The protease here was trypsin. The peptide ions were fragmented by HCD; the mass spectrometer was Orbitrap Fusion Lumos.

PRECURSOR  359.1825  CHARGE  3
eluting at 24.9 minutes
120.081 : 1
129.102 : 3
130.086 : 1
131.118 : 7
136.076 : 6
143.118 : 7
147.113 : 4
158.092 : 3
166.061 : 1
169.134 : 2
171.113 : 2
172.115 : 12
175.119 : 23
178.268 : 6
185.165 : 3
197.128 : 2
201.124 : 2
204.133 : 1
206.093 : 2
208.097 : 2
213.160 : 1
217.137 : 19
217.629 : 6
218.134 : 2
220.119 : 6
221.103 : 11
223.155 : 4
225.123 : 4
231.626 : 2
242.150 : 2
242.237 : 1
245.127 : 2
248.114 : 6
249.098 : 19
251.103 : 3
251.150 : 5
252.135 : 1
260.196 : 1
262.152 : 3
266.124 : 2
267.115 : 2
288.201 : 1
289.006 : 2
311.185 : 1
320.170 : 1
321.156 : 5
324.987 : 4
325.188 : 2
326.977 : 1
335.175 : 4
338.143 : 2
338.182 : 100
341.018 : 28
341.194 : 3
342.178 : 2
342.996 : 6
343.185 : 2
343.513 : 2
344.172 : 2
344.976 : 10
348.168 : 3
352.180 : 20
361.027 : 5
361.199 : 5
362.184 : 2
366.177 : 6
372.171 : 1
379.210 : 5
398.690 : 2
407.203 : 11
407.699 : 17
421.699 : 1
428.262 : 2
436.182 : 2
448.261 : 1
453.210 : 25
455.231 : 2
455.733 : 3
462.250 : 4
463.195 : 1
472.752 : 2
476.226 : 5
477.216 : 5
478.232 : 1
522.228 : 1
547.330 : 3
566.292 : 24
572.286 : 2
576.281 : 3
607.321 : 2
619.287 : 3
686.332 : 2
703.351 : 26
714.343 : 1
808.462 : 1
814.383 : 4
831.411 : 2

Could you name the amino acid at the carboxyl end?
The residue is arginine (R).

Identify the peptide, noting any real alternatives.
MLQHIDYR (near certain)

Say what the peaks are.
imm(Y) at 136.076, y1-NH3 at 158.092, y1 at 175.119, a2 at 217.137, int HI-CO at 223.155, int LQ at 242.150, int HI at 251.150, int QH at 266.124, y2-H2O at 320.170, y2-NH3 at 321.156, y2 at 338.182, y5^2 at 352.180, int HID at 366.177, int LQH at 379.210, y6-H2O^2 at 407.203, y6-NH3^2 at 407.699, y3-NH3 at 436.182, y3 at 453.210, y7^2 at 472.752, y4 at 566.292, y5-NH3 at 686.332, y5 at 703.351, y6-NH3 at 814.383, y6 at 831.411

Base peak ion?
The signal at m/z 338.182 is annotated y2: the last 2 residues (YR), charge 1+.

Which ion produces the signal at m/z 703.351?
The peak at m/z 703.351 is assigned to y5, which represents the last 5 residues (HIDYR), charge 1+.

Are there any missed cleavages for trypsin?
Zero missed sites.